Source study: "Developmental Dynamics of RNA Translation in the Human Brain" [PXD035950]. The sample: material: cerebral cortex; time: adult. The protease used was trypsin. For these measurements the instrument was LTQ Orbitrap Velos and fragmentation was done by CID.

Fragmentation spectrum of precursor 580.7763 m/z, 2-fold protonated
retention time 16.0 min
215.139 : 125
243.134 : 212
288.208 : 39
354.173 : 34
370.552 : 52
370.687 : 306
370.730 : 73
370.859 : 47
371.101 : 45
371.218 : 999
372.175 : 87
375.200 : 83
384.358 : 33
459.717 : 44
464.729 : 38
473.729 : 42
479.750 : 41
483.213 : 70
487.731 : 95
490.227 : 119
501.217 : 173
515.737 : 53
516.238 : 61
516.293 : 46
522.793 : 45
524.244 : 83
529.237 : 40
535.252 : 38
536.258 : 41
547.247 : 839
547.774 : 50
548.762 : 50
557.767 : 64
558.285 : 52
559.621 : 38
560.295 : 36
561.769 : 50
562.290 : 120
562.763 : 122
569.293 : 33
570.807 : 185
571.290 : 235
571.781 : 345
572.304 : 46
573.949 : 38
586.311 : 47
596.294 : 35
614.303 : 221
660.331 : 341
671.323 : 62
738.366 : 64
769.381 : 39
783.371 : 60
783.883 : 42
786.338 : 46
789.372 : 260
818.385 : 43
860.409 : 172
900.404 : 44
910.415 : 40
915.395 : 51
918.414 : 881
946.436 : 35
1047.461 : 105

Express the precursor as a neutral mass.
1159.538 Da, the result of (m/z minus 1.00728) times 2.

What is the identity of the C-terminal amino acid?
Arginine (R).

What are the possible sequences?
IEEELGDEAR (prob. 99%)

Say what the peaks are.
a2 = 215.139 | b2 = 243.134 | b3 = 372.175 | y3 = 375.200 | y8++ = 459.717 | b4-H2O = 483.213 | y4 = 490.227 | b4 = 501.217 | y5-H2O = 529.237 | y5 = 547.247 | a5 = 586.311 | b5-H2O = 596.294 | b5 = 614.303 | y6 = 660.331 | b6 = 671.323 | y7 = 789.372 | y8-H2O = 900.404 | b8 = 915.395 | y8 = 918.414 | y9 = 1047.461

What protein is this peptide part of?
Gamma-enolase (ENO2, P09104), residues 413 to 422.

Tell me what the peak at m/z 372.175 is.
What appears at m/z 372.175 is b3, namely the first 3 residues (IEE), charge 1+.

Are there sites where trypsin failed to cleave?
None present.